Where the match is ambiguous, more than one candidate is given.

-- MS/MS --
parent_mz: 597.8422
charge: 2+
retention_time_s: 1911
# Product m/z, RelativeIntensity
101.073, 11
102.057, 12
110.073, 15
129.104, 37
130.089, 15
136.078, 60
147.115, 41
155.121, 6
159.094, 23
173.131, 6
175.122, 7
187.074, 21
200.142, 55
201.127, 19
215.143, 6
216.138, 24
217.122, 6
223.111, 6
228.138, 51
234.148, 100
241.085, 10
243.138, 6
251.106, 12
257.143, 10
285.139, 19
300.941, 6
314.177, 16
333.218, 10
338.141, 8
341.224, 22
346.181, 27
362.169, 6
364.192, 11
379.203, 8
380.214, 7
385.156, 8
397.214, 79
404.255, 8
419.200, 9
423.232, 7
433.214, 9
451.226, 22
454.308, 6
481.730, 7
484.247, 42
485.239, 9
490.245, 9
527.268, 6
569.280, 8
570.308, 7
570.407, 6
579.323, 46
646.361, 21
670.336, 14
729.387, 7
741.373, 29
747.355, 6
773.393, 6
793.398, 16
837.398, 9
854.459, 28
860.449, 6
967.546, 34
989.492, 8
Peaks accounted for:
- 175.122: y1
- 569.280: y5
- 670.336: y6
- 741.373: y7
- 854.459: y8
- 967.546: y9
- 228.138: b2
- 341.224: b3
- 454.308: b4
- 101.073: a1
- 200.142: a2
- 102.057: immonium E
- 110.073: immonium H
Peptide candidates:
- (+57.02)-AVIIATGAEHR, 40%
Measured neutral mass: 1193.670 Da

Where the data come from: Digestion was done with trypsin. Fragmentation by HCD; spectra measured on Q Exactive HF-X.